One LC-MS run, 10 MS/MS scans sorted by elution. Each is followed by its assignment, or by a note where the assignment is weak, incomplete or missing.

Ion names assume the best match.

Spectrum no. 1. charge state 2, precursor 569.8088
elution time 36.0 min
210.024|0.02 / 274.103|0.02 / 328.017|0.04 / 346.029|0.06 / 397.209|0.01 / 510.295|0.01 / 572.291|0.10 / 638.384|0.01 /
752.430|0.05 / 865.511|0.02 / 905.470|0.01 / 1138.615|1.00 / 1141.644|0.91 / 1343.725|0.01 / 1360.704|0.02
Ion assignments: 397.21 y3 +YSK | 510.30 y4 +I | 638.38 y5 +K | 752.43 y6 +N | 865.51 y7 +I | 274.10 b3 +SGE | 905.47 b8 | 1138.62 p
ID: SGEINKIYSK
Confidence: highly likely, 90%

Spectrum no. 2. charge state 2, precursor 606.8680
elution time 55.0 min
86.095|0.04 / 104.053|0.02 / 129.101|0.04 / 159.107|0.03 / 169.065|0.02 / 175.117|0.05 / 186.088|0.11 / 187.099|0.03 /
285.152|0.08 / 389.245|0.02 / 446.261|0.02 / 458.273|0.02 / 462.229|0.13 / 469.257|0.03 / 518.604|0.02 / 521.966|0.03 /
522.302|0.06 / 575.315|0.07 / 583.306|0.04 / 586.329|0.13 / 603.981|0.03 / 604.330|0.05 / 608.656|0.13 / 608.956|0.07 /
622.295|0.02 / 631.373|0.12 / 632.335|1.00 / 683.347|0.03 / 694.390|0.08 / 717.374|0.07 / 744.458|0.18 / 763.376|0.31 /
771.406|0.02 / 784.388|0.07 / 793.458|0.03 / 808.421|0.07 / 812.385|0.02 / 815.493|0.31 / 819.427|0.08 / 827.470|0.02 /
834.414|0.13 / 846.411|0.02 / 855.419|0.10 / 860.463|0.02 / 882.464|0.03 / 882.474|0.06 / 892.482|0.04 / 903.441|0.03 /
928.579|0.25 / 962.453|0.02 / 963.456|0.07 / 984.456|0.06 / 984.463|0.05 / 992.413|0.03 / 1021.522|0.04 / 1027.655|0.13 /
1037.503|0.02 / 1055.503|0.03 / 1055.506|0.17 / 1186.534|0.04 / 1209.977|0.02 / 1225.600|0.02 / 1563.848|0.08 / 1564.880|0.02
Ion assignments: 631.37 y6 | 744.46 y7 +I | 815.49 y8 +A | 928.58 y9 +L | 1027.66 y10 +V | 186.09 b2 +GQ | 285.15 b3 +V | 129.10 y1-18 | 86.10 immonium L/I
ID: GQVLAIGGLKEK
Confidence: highly likely, 90%

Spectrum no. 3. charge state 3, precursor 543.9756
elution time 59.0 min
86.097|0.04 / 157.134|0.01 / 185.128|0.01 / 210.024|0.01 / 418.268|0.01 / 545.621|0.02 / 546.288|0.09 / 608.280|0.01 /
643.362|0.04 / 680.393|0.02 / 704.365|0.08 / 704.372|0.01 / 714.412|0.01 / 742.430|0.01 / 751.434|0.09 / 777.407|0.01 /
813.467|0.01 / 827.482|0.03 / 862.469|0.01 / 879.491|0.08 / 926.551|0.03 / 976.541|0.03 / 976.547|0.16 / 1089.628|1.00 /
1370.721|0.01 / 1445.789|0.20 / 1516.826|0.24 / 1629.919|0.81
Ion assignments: 704.37 y6 | 1445.79 y13 | 1516.83 y14 +A | 185.13 b2 +IA | 827.48 b8 | 926.55 b9 +V | 1370.72 b13 | 157.13 a2 | 1629.92 p | 86.10 immonium L/I
ID: IAGFRPGKVPMSEIK
Confidence: highly likely, 90%

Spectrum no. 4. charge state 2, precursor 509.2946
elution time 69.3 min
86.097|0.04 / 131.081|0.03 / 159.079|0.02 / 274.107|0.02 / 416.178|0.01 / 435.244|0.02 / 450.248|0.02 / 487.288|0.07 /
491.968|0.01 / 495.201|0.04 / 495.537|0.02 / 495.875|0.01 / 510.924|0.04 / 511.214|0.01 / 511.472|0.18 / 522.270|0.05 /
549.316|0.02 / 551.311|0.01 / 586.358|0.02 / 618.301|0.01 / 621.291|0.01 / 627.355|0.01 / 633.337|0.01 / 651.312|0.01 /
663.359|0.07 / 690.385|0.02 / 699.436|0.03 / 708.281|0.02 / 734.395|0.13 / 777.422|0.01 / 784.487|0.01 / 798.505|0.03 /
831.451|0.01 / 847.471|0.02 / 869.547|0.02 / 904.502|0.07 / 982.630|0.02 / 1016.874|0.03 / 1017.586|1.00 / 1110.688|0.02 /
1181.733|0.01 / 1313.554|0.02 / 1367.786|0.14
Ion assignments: 450.25 y3 +QFR | 549.32 y4 +V | 663.36 y5 +N | 734.40 y6 +A | 904.50 y8 +GL | 1017.59 p | 86.10 immonium L/I
ID: LGLANVQFR
Confidence: almost certain, 99%

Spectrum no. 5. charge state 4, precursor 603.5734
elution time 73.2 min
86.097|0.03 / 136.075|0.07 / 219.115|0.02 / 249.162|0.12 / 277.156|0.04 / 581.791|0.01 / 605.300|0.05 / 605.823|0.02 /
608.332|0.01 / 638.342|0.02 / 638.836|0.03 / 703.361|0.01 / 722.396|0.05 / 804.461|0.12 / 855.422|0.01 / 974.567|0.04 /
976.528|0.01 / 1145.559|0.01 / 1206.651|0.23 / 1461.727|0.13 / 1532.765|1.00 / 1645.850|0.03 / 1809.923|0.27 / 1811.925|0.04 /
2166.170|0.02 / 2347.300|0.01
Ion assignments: 608.33 y5 | 804.46 y7 +PV | 974.57 y9 +GL | 976.53 y19(2+) | 722.40 y22(3+) +GGV | 219.12 a2 | 86.10 immonium L/I
ID: M[Oxidation]VGGVTPGKGGTEHLGLPVFNTVK
Confidence: about even, 60%
Other candidates: none of these (about even, 40%)

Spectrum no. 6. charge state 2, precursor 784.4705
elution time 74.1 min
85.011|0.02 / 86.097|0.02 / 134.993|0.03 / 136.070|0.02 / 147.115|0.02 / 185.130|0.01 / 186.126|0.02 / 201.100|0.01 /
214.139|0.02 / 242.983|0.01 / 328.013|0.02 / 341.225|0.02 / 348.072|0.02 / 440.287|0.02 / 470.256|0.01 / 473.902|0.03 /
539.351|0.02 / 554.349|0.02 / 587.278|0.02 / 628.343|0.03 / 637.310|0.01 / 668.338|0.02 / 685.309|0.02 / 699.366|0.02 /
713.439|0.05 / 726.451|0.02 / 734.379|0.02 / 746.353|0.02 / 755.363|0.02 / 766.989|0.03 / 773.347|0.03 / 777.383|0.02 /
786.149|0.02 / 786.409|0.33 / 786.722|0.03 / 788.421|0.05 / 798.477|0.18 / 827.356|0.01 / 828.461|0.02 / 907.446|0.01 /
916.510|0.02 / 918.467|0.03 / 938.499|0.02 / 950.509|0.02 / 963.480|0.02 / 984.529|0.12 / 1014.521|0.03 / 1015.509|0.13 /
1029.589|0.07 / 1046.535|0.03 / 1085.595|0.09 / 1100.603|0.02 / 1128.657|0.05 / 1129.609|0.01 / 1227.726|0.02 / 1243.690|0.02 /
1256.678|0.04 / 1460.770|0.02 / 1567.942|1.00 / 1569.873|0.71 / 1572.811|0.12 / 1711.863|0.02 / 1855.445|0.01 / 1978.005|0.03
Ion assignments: 147.12 y1 +K | 788.42 y8 | 916.51 y9 +K | 1029.59 y10 +L | 1128.66 y11 +V | 1227.73 y12 +V | 440.29 b5 | 539.35 b6 +V | 1567.94 p | 86.10 immonium L/I
ID: IGVAVVLKGGDVELAK
Confidence: highly likely, 90%

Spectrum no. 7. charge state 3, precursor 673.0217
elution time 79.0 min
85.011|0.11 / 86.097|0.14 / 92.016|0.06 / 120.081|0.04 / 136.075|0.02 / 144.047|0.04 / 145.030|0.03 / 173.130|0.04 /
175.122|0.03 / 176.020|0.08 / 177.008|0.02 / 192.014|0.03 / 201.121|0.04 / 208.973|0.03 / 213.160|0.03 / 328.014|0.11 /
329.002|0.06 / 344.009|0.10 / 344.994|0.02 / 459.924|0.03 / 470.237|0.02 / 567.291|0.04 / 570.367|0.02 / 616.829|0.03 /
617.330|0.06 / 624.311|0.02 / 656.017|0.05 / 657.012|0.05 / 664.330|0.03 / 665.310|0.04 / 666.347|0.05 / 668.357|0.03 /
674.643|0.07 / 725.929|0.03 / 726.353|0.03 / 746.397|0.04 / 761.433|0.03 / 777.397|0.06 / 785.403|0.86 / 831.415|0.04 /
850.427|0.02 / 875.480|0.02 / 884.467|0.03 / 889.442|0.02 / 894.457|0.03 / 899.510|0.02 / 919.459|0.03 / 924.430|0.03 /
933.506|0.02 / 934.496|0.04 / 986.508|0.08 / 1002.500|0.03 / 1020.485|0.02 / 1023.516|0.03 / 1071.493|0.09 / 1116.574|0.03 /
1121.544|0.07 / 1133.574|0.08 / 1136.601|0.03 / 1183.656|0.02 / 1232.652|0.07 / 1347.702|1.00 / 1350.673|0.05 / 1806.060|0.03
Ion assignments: 175.12 y1 +R | 785.40 y7 | 884.47 y8 +V | 201.12 b2 +SL | 986.51 b9 | 1133.57 b10 +F | 567.29 b10(2+) | 1232.65 b11 +V | 616.83 b11(2+) | 1116.57 b10-17 | 173.13 a2 | 86.10 immonium L/I | 120.08 immonium F
ID: SLKAIEDTQFVPAWGQAR
Confidence: highly likely, 90%

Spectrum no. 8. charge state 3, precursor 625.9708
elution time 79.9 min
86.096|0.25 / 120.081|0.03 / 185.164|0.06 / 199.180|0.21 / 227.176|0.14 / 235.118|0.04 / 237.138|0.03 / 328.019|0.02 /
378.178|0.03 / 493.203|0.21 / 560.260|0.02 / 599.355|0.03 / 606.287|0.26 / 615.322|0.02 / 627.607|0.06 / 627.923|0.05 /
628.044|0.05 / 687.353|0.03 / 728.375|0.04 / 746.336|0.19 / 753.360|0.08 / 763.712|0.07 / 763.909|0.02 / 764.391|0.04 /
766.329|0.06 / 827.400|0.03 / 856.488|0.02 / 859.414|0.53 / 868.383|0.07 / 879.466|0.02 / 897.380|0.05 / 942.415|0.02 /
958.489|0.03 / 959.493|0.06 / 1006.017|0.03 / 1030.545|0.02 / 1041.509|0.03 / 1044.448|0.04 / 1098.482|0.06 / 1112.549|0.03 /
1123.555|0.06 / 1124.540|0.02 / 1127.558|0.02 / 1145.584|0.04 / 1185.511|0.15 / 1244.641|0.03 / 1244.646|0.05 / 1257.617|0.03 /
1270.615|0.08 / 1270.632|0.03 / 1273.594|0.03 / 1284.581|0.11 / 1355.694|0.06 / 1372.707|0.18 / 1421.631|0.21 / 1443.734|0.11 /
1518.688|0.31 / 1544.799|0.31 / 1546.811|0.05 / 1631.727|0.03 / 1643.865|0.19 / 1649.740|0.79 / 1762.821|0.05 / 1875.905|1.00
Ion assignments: 378.18 y3 +AC[Carbamidomethyl]K | 493.20 y4 +D | 606.29 y5 +I | 753.36 y6 +F | 868.38 y7 +D | 1098.48 y9 +TE | 1185.51 y10 +S | 1284.58 y11 +V | 1421.63 y12 +H | 1518.69 y13 +P | 1649.74 y14 +M | 1762.82 y15 +L | 227.18 b2 +LL | 879.47 b8 | 1123.56 b10 +ED | 1270.62 b11 +F | 1631.73 y14-18 | 199.18 a2 | 1875.91 p | 235.12 int(PH) | 86.10 immonium L/I | 120.08 immonium F
ID: LLMPHVSTEDFIDAC[Carbamidomethyl]K
Confidence: almost certain, 99%

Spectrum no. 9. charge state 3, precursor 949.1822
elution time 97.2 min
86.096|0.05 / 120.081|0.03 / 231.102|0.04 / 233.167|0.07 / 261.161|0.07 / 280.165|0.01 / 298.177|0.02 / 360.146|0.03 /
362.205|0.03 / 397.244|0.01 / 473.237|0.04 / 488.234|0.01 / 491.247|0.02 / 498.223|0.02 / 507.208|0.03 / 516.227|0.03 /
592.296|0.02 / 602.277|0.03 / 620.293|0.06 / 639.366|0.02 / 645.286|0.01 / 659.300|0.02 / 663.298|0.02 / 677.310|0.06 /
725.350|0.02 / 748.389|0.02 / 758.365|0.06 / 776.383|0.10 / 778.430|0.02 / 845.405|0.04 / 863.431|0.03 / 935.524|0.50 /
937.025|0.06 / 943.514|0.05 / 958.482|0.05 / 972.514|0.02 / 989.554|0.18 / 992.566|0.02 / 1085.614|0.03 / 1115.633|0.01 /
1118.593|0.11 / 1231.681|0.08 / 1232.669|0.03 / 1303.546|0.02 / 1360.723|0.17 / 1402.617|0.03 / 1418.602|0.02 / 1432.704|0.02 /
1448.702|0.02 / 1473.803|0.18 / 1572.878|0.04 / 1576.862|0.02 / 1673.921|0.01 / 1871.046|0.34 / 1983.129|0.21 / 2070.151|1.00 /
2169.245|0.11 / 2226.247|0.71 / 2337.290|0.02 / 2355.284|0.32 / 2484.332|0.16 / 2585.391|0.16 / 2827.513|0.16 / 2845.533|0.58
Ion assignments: 989.55 y8 | 1118.59 y9 +E | 1231.68 y10 +I | 1360.72 y11 +E | 1473.80 y12 +I | 1572.88 y13 +V | 1673.92 y14 +T | 935.52 y16(2+) +PV | 1983.13 y17 +I | 2070.15 y18 +S | 2169.25 y19 +V | 2226.25 y20 +G | 2355.28 y21 +E | 2484.33 y22 +E | 2585.39 y23 +T | 261.16 b2 +IF | 362.21 b3 +T | 491.25 b4 +E | 620.29 b5 +E | 677.31 b6 +G | 776.38 b7 +V | 972.51 y8-17 | 778.43 y13-17(2+) | 2337.29 y21-18 | 473.24 b4-18 | 602.28 b5-18 | 659.30 b6-18 | 758.37 b7-18 | 845.41 b8-18 | 958.48 b9-18 | 233.17 a2 | 592.30 a5 | 748.39 a7 | 943.51 p-17(3+) | 2845.53 p | 280.17 int(SIP-18) | 298.18 int(SIP) | 397.24 int(VSIP) | 507.21 int(FTEE) | 86.10 immonium L/I | 120.08 immonium F
ID: IFTEEGVSIPVTVIEIEPNRVTQFK
Confidence: almost certain, 99%

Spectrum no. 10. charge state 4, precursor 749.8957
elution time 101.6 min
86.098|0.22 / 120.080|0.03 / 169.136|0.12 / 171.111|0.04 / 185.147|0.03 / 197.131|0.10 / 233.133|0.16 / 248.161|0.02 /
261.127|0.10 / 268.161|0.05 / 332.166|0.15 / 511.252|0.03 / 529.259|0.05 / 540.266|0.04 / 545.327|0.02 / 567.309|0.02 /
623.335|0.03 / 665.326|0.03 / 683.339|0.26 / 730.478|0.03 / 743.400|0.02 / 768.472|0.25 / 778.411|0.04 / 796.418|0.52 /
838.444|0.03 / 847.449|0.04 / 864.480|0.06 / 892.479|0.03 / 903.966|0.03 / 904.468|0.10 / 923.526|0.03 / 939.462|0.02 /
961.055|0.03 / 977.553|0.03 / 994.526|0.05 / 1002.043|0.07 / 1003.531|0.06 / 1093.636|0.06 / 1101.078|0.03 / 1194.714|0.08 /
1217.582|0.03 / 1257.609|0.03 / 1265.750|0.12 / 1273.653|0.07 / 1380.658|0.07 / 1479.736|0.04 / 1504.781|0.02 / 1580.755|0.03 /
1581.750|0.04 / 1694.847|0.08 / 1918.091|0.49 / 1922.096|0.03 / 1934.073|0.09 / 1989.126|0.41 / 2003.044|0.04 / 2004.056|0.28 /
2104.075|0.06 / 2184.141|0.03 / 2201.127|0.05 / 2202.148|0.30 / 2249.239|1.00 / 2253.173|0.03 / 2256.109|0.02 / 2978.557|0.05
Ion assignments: 248.16 y2 +TK | 1217.58 y10 | 1380.66 y11 +Y | 1479.74 y12 +V | 1580.76 y13 +T | 903.97 y15(2+) +II | 2003.04 y17 +PV | 1002.04 y17(2+) | 2104.08 y18 +T | 2201.13 y19 +P | 1101.08 y19(2+) | 529.26 b5 | 683.34 b7 +PG | 796.42 b8 +L | 994.53 b10 +PT | 2184.14 y19-17 | 511.25 b5-18 | 665.33 b7-18 | 778.41 b8-18 | 86.10 immonium L/I | 120.08 immonium F | 1581.75 y13+i
ID: TQGLEPGLPTPVIITVYSDRSFTFETK
Confidence: about even, 45%
Other candidates: TQGIEPGLPTPVIITVYSDRSFTFETK (about even, 45%)
I/L variants: identical fragment masses.

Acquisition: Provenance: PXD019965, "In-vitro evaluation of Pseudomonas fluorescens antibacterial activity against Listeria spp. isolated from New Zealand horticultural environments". Origin (species): Pseudomonas fluorescens. Sample details: material: cells; medium: BHI broth; time: 24 h growth; extract: whole-cell lysate, tryptic digest. The proteins had been digested by trypsin. The measurements were made on TripleTOF 6600.